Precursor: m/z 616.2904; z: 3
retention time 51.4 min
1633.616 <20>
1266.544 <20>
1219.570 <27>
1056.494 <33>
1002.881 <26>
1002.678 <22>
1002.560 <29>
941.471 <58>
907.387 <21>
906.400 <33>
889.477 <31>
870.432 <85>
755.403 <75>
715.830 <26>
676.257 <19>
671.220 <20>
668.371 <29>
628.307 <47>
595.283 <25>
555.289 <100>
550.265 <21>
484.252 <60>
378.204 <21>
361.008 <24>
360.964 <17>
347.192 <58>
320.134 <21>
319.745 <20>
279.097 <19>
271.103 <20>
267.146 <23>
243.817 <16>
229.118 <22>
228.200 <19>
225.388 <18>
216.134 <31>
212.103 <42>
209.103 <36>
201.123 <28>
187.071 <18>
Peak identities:
ion	m/z
y3 +AEK	347.192
y4 +H	484.252
y5 +A	555.289
y6 +I	668.371
y7 +S	755.403
y7^2	378.204
y8 +D	870.432
y9 +A	941.471
y10 +D	1056.494
y11 +Y	1219.570
y13^2 +PN	715.830
b7	628.307
b9 +YD	906.400
b4-H2O	271.103
internal DA	187.071
internal SI	201.123
internal AH	209.103
internal PN	212.103
internal SK	216.134
internal YD	279.097
internal PNYDAD	676.257
Best candidate: GGSSKPNYDADSIAHAEK
ID confidence: almost certain, 99%
Other possibilities: n/a
Share of listed intensity explained: 68%; Neutral mass: 1845.849 Da; Order not shown by the fragments: G1-K5, P6-N7, A16-K18

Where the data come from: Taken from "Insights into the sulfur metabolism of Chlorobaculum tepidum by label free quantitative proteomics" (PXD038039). The sample was sourced from Chlorobaculum tepidum TLS. Sample conditions: material: whole cell lysate; time: 40 hours post incubation. Protease for the digest: trypsin. Fragmentation technique: HCD.